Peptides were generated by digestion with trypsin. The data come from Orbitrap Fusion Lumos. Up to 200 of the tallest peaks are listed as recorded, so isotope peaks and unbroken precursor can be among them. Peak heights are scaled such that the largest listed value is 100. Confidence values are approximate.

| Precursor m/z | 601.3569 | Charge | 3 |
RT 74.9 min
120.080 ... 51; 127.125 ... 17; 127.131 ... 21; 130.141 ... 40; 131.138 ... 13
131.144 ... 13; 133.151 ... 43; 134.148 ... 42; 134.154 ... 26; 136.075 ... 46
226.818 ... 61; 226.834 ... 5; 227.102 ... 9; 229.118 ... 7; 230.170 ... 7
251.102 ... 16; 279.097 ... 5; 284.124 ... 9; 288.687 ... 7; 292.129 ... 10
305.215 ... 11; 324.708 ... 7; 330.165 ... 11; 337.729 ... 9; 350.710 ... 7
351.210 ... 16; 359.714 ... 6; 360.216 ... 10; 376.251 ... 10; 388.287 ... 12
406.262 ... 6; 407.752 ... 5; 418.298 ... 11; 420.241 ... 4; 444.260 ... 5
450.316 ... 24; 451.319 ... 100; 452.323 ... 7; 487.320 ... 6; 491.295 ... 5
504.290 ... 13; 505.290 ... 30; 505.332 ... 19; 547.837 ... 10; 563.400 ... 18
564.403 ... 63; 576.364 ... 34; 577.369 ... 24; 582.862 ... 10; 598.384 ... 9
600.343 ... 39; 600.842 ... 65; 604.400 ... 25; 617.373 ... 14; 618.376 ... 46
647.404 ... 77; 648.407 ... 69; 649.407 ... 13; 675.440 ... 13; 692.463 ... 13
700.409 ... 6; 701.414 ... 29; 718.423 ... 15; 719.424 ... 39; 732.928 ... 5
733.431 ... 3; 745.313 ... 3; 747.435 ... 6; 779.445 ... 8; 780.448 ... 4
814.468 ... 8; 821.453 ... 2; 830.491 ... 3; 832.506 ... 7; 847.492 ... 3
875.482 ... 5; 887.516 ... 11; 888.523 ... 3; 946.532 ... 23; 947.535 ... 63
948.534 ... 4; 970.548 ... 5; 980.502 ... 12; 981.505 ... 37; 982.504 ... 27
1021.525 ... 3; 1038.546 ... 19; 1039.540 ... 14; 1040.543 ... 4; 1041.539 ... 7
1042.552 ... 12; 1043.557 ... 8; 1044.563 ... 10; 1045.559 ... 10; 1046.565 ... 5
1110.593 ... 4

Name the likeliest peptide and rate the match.
[TMTpro]-AEITLDYQLK[TMTpro]
Reliability: high
Next best: -

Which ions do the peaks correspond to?
127.125: tag reporter
127.131: tag reporter
130.141: tag reporter
131.138: tag reporter
131.144: tag reporter
133.151: tag reporter
134.148: tag reporter
134.154: tag reporter
136.075: imm(Y)
305.215: whole tag
330.165: internal TLD
376.251: b1
451.319: y1
452.323: y1 isotope
505.290: b2
564.403: y2
618.376: b3
675.440: y3-NH3
692.463: y3
701.414: b4-H2O
719.424: b4
832.506: b5
947.535: b6
948.534: b6 isotope
970.548: y5
1110.593: b7

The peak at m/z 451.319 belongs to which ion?
The ion observed at m/z 451.319 is y1. It represents the last residue (K), charge 1+.